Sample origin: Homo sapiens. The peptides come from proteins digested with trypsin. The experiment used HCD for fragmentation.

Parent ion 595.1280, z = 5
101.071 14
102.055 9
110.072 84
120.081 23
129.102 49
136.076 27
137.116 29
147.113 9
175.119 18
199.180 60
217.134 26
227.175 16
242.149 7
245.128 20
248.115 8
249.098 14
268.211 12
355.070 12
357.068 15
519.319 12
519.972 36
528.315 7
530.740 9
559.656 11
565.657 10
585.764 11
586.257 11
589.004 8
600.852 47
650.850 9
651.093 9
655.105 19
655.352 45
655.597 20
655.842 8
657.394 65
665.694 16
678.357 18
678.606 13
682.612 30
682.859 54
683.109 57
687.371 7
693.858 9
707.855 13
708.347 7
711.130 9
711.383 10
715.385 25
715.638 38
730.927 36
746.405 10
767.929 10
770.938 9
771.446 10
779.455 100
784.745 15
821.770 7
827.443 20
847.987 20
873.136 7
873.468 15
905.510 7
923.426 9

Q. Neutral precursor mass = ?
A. Take the m/z, subtract 1.00728, multiply what remains by 5, and you get 2970.604 Da.

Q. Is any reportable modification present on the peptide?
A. No modifications to list.

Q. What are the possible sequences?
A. ILQHKDELNADHPFIYIIRHNKTR
Match confidence: 99%

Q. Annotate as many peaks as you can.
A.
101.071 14 immonium Q
102.055 9 immonium E
110.072 84 immonium H
120.081 23 immonium F
129.102 49 ?
136.076 27 immonium Y
137.116 29 ?
147.113 9 ?
175.119 18 y1
199.180 60 a2
217.134 26 int(PF-CO)
227.175 16 b2
242.149 7 int(LQ)
245.128 20 int(PF)
248.115 8 ?
249.098 14 ?
268.211 12 ?
355.070 12 ?
357.068 15 ?
519.319 12 y8^2+
519.972 36 y12^3+
528.315 7 ?
530.740 9 ?
559.656 11 ?
565.657 10 y13^3+
585.764 11 ?
586.257 11 ?
589.004 8 ?
600.852 47 y9^2+
650.850 9 ?
651.093 9 ?
655.105 19 ?
655.352 45 ?
655.597 20 ?
655.842 8 ?
657.394 65 y10^2+
665.694 16 y16^3+
678.357 18 ?
678.606 13 ?
682.612 30 ?
682.859 54 ?
683.109 57 ?
687.371 7 ?
693.858 9 ?
707.855 13 b12^2+
708.347 7 ?
711.130 9 ?
711.383 10 ?
715.385 25 ?
715.638 38 ?
730.927 36 y11^2+
746.405 10 y18^3+
767.929 10 ?
770.938 9 y12-NH3^2+
771.446 10 y12-NH3^2+ isotope
779.455 100 y12^2+
784.745 15 y19^3+
821.770 7 ?
827.443 20 y20^3+
847.987 20 y13^2+
873.136 7 y21^3+
873.468 15 y21^3+ isotope
905.510 7 ?
923.426 9 ?